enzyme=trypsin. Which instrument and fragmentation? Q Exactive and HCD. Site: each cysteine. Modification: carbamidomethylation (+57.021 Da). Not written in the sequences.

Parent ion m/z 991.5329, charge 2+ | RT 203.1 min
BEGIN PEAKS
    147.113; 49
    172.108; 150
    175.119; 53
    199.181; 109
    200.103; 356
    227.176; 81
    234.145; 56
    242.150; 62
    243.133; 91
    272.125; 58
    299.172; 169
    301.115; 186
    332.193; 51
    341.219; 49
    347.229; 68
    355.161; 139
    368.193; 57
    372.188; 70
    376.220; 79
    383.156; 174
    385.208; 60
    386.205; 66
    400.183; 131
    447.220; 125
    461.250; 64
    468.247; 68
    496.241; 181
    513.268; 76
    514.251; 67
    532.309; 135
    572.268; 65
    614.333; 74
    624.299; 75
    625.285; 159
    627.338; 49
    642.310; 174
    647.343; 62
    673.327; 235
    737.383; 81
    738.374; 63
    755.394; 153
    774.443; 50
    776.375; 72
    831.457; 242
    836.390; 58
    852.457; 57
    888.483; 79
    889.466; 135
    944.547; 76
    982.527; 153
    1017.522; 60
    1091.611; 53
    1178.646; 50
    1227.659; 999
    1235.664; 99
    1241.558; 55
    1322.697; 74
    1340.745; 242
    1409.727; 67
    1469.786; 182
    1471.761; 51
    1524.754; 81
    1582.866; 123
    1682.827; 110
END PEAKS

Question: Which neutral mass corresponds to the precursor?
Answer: Neutral mass: 1981.051 Da; formula: (m/z − 1.00728) × 2.

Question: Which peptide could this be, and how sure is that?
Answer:
1. QGDVLELPLQLEDGVAASK (confidence 0.90)

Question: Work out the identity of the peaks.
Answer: y1 (147.11) | y2 (234.15) | int LQ (242.15) | int LE (243.13) | int GDV (272.13) | int GVAA (299.17) | b3 (301.12) | a4 (372.19) | y4 (376.22) | b4-NH3 (383.16) | int GDVL (385.21) | b4 (400.18) | b5-NH3 (496.24) | b5 (513.27) | y6 (532.31) | y12++ (614.33) | b6-H2O (624.30) | b6-NH3 (625.29) | b6 (642.31) | y7 (647.34) | b7-H2O (737.38) | b7-NH3 (738.37) | b7 (755.39) | y8 (776.38) | y9 (889.47) | prec-H2O++ (982.53) | y10 (1017.52) | y12 (1227.66) | y13 (1340.75) | y14 (1469.79) | y15 (1582.87)

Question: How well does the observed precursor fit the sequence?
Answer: Against the calculated m/z of 991.5257, the error is +7.3 ppm.